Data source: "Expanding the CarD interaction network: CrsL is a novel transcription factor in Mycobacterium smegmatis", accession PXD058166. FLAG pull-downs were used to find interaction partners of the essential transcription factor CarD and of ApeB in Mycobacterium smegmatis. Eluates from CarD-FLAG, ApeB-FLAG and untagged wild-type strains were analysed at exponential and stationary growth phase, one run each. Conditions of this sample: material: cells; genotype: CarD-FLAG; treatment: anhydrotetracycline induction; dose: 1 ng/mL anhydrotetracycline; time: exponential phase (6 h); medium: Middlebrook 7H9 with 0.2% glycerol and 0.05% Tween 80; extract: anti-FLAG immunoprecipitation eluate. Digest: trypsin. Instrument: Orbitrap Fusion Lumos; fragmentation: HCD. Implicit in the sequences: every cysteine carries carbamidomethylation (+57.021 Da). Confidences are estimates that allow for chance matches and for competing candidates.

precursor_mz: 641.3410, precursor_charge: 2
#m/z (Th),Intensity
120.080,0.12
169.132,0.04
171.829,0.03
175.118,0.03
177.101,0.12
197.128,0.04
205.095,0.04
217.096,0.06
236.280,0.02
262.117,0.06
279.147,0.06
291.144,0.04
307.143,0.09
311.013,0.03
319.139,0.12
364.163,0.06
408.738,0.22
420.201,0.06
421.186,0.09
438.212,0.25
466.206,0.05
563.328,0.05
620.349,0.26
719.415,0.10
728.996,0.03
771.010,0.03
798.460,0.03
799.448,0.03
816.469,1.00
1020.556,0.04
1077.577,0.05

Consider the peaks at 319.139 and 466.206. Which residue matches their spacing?
The match is phenylalanine (F): gap 147.067, residue mass 147.068.

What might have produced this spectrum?
GFGGFPVGGAFLR
Posterior probability: 99%

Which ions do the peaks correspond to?
immonium F	120.080
internal PV-CO	169.132
y1	175.118
a2	177.101
internal PV	197.128
b2	205.095
b3	262.117
a4	291.144
b4	319.139
y8(2+)	408.738
a5	438.212
b5	466.206
y5	563.328
y6	620.349
y7	719.415
y8-NH3	799.448
y8	816.469
y10	1020.556
y11	1077.577